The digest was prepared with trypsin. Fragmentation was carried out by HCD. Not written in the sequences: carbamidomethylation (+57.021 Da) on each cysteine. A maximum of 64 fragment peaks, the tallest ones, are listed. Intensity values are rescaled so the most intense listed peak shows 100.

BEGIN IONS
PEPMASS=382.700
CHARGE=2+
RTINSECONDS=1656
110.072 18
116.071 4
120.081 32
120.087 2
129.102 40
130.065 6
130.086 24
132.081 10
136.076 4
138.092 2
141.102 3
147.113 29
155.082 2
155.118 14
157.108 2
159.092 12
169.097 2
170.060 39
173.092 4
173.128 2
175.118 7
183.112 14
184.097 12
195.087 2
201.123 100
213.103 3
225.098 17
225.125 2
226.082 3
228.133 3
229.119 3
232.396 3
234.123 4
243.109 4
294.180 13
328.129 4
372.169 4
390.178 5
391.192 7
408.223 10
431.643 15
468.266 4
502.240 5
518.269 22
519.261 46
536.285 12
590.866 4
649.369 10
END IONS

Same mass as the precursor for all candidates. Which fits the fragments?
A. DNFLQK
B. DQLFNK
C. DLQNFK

Choice C, DLQNFK. The matched b and y ions number 2 for A, 3 for B and 6 for C.

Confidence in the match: 98%
Identified fragments:
147.113  y(1)
294.180  y(2)
408.223  y(3)
536.285  y(4)
649.369  y(5)
229.119  b(2)
129.102  y(1)-H2O
130.086  y(1)-NH3
391.192  y(3)-NH3
518.269  y(4)-H2O
519.261  y(4)-NH3
201.123  a(2)
243.109  internal QN
390.178  internal QNF
120.081  immonium F